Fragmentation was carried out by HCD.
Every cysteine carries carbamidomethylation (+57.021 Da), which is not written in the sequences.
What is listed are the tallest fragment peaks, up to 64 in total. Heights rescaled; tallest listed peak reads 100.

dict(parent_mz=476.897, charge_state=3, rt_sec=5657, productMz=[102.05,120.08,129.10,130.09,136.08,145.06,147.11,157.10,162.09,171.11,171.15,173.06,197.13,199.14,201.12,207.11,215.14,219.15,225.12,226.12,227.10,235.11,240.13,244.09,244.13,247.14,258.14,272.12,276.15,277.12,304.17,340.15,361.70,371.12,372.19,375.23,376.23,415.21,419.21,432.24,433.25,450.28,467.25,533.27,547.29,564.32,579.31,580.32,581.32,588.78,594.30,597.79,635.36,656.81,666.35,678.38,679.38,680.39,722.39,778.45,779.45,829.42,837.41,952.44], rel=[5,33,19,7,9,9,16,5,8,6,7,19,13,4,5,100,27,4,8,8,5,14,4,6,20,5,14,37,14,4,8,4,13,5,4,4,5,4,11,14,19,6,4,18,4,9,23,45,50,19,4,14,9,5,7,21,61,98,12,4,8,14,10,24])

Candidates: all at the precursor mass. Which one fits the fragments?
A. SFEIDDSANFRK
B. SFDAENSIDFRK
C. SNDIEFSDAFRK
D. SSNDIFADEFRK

Best fit: A

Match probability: 0.99
Peak identities: 207.11 = a2; 120.08 = immonium F; 952.44 = y8; 129.10 = y1-H2O; 588.78 = y10-H2O^2; 433.25 = y3-NH3; 533.27 = y9^2; 147.11 = y1; 597.79 = y10^2; 235.11 = b2; 361.70 = y6^2; 722.39 = y6; 419.21 = y7^2; 837.41 = y7; 564.32 = y4; 635.36 = y5; 130.09 = y1-NH3; 450.28 = y3; 102.05 = immonium E; 547.29 = y4-NH3